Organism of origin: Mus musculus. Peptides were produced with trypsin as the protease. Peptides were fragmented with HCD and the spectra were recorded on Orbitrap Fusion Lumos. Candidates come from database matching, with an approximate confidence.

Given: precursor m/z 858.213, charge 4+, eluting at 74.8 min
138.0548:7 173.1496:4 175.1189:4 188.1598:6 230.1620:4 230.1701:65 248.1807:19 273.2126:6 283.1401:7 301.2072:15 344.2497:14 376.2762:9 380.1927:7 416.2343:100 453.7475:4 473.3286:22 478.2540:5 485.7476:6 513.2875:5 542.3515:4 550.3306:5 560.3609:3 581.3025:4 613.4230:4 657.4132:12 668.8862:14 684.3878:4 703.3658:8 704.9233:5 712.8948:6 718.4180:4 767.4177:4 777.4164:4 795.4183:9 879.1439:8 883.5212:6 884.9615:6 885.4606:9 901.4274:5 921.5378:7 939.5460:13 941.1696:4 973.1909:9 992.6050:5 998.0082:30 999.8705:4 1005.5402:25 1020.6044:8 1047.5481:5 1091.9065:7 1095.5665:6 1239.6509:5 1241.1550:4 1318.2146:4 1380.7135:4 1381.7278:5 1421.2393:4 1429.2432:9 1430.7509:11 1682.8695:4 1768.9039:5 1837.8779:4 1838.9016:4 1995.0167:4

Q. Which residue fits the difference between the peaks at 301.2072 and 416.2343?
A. Gap of 115.0271 observed, consistent with residue mass 115.0269 for aspartate (D).

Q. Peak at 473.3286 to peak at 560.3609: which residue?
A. Peak-to-peak difference 87.0323; matches serine (S), residue mass 87.0320.

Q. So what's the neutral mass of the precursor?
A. Neutral mass: 3428.823 Da; formula: (m/z − 1.00728) × 4.

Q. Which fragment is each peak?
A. cleaved tag at 230.1701, a1 at 273.2126, int(PGQ) at 283.1401, b1 at 301.2072, y1 at 376.2762, int(PPGQ) at 380.1927, b2 at 416.2343, y2 at 473.3286, b3 at 513.2875, y3-H2O at 542.3515, y3 at 560.3609, y4 at 657.4132, b9++ at 668.8862, y11++ at 684.3878, y12++ at 712.8948, b10++ at 718.4180, y13++ at 777.4164, b6 at 795.4183, y21+++ at 879.1439, y15++ at 884.9615, y15++ isotope at 885.4606, y7-H2O at 921.5378, y7 at 939.5460, y24+++ at 973.1909, y17++ at 998.0082, y25+++ at 1005.5402, y18++ at 1047.5481, b18-NH3++ at 1095.5665, y21++ at 1318.2146, y15 at 1768.9039, y17 at 1995.0167

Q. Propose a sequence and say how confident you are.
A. {"[TMT6plex]-ADPPGQPSK[TMT6plex]VPESQEGSGQRPGQPSPK[TMT6plex]": 0.99}

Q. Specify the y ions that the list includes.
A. y1, y2, y3, y4, y7, y11, y12, y13, y15, y17, y18, y21, y24 and y25.

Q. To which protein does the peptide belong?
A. Zinc finger protein 629 (Znf629, Q6A085), residues 633 to 659.

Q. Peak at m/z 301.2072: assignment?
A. You are looking at b1 at m/z 301.2072, which corresponds to the first residue (A), charge 1+.